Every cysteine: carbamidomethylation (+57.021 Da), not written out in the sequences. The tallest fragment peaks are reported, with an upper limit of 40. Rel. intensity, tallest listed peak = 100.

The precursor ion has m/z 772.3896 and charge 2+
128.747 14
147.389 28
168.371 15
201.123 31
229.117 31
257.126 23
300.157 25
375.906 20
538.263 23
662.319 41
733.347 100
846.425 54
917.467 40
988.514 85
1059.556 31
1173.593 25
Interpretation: EVAANAAAIANGEQSK 0.99
Modified residues: none
Elemental formula: C63H106N20O25
Monoisotopic mass: 1542.7638 Da
Precursor error: +0.5 ppm
Share of listed intensity explained: 87%
Bond coverage: 9 of 15
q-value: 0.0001
Protein's organism: Trichoplusia ni
Residues whose order the peaks leave open: E1-V2, N11-K16
Marked peaks: 201.123 a2, 229.117 b2, 257.126 internal AAN, 300.157 b3, 538.263 b6-H2O, 662.319 y6, 733.347 y7, 846.425 y8, 917.467 y9, 988.514 y10, 1059.556 y11, 1173.593 y12

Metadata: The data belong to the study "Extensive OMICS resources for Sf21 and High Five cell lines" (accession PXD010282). The study's record names Spodoptera frugiperda and Trichoplusia ni. Sample conditions: strain: High Five; material: cells; extract: tryptic peptides, high pH reversed-phase prefractionated; method: MaxQuant Andromeda peak list, HCD FTMS. Cleavage enzyme: trypsin. The peak lists were processed by MaxQuant, which moves fragments of known charge to their 1+ m/z.